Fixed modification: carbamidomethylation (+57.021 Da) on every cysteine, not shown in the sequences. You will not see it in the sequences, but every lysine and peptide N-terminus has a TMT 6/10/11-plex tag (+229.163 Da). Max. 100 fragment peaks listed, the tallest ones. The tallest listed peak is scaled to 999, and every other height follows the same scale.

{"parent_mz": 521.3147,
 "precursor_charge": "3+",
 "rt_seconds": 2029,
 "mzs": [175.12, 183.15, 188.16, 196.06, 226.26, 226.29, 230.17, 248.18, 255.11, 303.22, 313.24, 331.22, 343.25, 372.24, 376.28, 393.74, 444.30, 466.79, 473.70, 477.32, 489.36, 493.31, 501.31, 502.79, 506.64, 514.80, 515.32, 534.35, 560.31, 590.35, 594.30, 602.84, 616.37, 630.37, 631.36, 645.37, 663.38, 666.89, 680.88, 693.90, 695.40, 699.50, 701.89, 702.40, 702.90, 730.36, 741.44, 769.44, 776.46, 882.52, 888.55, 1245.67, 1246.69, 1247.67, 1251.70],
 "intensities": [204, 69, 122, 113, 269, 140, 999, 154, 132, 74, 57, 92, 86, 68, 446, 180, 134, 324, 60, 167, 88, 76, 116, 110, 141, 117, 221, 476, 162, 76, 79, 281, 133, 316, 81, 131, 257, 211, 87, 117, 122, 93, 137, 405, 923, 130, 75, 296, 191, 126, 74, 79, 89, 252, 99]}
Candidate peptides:
1. TLADRLEGTK	99%
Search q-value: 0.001; From protein: Ribosomal oxygenase 2 (RIOX2, Q8IUF8); Protein positions: 314-323; Observed mass: 1560.922 Da
Assignments:
mz,ion
230.17,intact tag
303.22,a1
331.22,b1
376.28,y1
393.74,b5^2
444.30,b2
466.79,y6^2
477.32,y2
514.80,b7^2
534.35,y3
616.37,y9^2
630.37,b4
645.37,y4-H2O
663.38,y4
769.44,b5-NH3
776.46,y5
882.52,b6-NH3

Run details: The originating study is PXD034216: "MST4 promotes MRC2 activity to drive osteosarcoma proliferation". Biological source: Homo sapiens. The sample: strain: SaOS-2; material: osteosarcoma cells; tmt mix: MST4 overexpression and empty vector control, three replicates each. Digest: trypsin. Note that the data were acquired on Orbitrap Fusion with HCD fragmentation.